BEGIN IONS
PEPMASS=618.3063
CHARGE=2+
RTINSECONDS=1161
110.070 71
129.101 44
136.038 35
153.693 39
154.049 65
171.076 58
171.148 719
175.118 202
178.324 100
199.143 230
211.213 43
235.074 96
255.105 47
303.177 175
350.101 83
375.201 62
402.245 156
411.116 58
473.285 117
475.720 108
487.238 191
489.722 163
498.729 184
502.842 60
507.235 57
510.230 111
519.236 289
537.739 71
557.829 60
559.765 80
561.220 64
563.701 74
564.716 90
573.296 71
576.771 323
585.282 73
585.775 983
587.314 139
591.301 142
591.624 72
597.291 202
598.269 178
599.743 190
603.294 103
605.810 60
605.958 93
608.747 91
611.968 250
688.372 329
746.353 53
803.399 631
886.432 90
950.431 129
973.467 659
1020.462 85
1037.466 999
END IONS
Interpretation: VVSM(ox)DTNAVQR (prob. 0.99)
Explained intensity: 55%; Backbone bonds with an ion: 8 of 10; Measured neutral mass: 1234.598 Da
Marked peaks: y1 at 175.118; y2 at 303.177; y3 at 402.245; y4 at 473.285; y6 at 688.372; y7 at 803.399; y8 at 950.431; y8^2 at 475.720; y9 at 1037.466; y9^2 at 519.236; b2 at 199.143; y8-64 at 886.432; y9-64 at 973.467; y9-64^2 at 487.238; y9-18^2 at 510.230; y10-18^2 at 559.765; b6-64 at 585.282; a2 at 171.148; internal SM(ox) at 235.074; internal SM(ox)D at 350.101

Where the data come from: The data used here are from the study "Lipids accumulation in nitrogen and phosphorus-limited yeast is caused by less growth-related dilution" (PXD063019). Species in the dataset: Yarrowia lipolytica and Rhodotorula toruloides. Recorded for this sample: strain: IFO0880; material: cells; method: label-free data-dependent acquisition, Orbitrap Fusion Lumos. For digestion, trypsin was used. Peptide fragmentation: HCD.